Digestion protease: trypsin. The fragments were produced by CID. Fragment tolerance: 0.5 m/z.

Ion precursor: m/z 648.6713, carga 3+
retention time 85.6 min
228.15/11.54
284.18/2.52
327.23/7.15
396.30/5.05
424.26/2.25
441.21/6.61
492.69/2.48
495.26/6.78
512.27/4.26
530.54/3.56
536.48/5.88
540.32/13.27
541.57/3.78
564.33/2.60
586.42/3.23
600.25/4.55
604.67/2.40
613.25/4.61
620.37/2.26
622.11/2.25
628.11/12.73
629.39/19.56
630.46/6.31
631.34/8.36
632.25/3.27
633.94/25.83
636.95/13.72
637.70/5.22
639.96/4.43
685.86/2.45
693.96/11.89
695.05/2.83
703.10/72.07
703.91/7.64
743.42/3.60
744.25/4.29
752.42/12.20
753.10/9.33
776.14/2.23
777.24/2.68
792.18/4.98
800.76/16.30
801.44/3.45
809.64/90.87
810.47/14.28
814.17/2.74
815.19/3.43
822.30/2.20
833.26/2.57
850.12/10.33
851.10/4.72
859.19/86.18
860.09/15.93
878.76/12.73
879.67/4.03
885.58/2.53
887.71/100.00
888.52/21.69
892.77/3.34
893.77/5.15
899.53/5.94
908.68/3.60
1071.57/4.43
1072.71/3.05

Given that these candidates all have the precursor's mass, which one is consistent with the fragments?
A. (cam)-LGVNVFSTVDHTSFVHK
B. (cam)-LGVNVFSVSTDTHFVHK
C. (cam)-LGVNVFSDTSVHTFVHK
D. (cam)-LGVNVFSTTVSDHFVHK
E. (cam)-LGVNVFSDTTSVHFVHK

(cam)-LGVNVFSVSTDTHFVHK, labeled B.

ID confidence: 0.85
Fragment ions: 228.15 b2+, 284.18 y2+, 327.23 b3+, 424.26 b4-NH3+, 441.21 b4+, 536.48 y9++, 540.32 b5+, 629.39 y11++, 693.96 y12-H2O++, 703.10 y12++, 752.42 y13++, 800.76 y14-H2O++ or y14-NH3++, 809.64 y14++, 850.12 y15-H2O++, 859.19 y15++, 878.76 y16-H2O++ or y16-NH3++, 887.71 y16++, 899.53 b16++, 1071.57 y9+, 1072.71 y9+ isotope